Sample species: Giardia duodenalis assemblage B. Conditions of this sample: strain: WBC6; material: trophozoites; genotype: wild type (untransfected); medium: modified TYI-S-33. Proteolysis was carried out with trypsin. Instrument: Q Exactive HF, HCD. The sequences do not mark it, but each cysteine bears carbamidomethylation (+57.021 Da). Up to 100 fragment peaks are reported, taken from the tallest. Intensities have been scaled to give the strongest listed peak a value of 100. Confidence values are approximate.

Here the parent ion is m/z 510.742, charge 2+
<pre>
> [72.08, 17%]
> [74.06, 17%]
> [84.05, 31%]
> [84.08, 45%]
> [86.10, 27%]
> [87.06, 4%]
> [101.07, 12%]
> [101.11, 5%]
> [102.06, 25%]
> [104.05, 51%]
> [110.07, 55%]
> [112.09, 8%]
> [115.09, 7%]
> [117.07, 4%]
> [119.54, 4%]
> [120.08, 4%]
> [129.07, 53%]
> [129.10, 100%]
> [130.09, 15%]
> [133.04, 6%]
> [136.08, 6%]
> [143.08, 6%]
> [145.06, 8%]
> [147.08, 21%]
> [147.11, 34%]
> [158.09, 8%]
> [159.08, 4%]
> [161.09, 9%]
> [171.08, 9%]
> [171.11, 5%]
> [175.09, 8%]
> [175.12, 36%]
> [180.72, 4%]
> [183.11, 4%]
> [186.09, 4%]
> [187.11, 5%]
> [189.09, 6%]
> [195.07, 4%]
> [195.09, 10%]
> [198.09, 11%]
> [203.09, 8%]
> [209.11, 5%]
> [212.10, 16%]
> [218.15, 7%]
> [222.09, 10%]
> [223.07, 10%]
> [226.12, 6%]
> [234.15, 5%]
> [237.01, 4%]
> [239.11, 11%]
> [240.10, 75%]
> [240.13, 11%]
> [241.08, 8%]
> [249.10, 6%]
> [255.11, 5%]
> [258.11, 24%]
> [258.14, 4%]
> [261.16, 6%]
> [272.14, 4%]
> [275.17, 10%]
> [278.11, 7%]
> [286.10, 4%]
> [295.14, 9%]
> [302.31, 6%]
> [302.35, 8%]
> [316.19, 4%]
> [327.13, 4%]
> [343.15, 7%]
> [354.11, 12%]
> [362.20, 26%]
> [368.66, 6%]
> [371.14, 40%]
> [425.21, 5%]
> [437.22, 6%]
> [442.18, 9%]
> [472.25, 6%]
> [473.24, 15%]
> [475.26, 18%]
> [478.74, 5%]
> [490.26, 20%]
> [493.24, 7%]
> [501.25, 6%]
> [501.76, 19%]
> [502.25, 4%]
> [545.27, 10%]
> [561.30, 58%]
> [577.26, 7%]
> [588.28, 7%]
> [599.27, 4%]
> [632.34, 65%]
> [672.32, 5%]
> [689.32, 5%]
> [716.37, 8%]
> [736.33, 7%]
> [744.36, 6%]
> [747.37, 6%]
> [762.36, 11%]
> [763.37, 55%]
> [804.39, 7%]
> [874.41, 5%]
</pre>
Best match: EQMAAQSGAK
Match probability: 99%
Modified residues: none; Theoretical neutral mass: 1019.4706 Da; Share of listed intensity explained: 52%; Bond coverage: 8 of 9; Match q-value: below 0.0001; Order taken from the database: E1-Q2
Peak identities:
84.05,immonium E-H2O
84.08,immonium K-NH3
101.07,immonium Q
101.11,immonium K
102.06,a1
104.05,immonium M
129.10,y1-H2O
130.09,y1-NH3
147.11,y1
218.15,y2
240.10,b2-H2O
241.08,b2-NH3
258.11,b2
275.17,y3
362.20,y4
371.14,b3-H2O
437.22,y9-H2O 2+
442.18,b4-H2O
472.25,y5-H2O
473.24,y5-NH3
490.26,y5
561.30,y6
632.34,y7
763.37,y8
874.41,y9-NH3